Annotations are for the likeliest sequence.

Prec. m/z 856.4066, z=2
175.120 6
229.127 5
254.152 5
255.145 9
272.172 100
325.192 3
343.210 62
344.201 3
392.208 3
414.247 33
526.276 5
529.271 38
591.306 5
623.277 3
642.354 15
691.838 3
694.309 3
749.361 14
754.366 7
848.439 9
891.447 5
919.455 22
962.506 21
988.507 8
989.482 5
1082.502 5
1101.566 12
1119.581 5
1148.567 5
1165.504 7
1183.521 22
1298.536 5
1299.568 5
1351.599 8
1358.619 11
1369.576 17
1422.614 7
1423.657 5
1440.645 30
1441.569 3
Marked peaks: 272.172 is y2, 343.210 is y3, 529.271 is y5, 414.247 is y4, 1440.645 is b14, 919.455 is b9, 1183.521 is b11, 642.354 is y6, 749.361 is b7, 1101.566 is y10-H2O, 255.145 is y2-NH3, 848.439 is b8, 1351.599 is b13-H2O, 1422.614 is b14-H2O, 175.120 is y1
Peptide matches:
  GSIGDYRVAC[Trioxidation]LDAAPR | 90%
PTMs: trioxidation on C10
Chemical formula: C70H114N22O26S
Calculated mass: 1710.7995 Da
Mass error: -0.5 ppm
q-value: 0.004
Residues the ladder does not order: G1-R7

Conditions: Enzyme: trypsin. Instrument of acquisition: TripleTOF 5600.